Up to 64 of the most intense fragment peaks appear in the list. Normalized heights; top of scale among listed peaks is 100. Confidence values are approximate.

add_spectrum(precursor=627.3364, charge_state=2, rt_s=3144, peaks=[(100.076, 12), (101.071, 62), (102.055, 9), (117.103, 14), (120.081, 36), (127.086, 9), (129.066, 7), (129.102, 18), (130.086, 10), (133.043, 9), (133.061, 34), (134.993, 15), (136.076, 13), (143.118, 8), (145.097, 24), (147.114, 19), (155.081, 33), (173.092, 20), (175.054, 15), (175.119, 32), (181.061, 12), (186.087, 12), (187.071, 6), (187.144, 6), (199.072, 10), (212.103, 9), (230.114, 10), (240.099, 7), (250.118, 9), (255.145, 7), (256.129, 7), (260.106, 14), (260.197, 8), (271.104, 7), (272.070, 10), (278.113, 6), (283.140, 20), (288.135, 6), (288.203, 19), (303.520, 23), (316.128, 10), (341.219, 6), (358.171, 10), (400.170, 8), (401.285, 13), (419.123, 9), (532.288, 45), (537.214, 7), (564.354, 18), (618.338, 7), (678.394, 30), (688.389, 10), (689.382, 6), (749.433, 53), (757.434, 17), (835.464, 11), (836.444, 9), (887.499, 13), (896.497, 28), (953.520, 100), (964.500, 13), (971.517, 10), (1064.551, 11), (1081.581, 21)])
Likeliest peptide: ATQGFANYLLR (0.99)
Theoretical neutral mass: 1252.6564 Da | Explained intensity: 55% | Backbone bonds with an ion: 9 of 10 | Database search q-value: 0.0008
Interpreted peaks:
- y1, 175.119
- y2, 288.203
- y3, 401.285
- y4, 564.354
- y5, 678.394
- y6, 749.433
- y7, 896.497
- y8, 953.520
- y9, 1081.581
- b2, 173.092
- b4, 358.171
- y9-17, 1064.551
- b2-18, 155.081
- b3-18, 283.140
- a2, 145.097
- p-18^2+, 618.338
- internal QG, 186.087
- internal TQ-18, 212.103
- internal TQ, 230.114
- internal NY-28, 250.118
- internal NY, 278.113
- imm(Q), 101.071
- imm(F), 120.081
- imm(Y), 136.076

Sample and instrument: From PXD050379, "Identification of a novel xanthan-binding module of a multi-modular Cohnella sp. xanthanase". organism=Cohnella sp. Digested with trypsin. Recorded with HCD fragmentation (instrument: Q Exactive HF).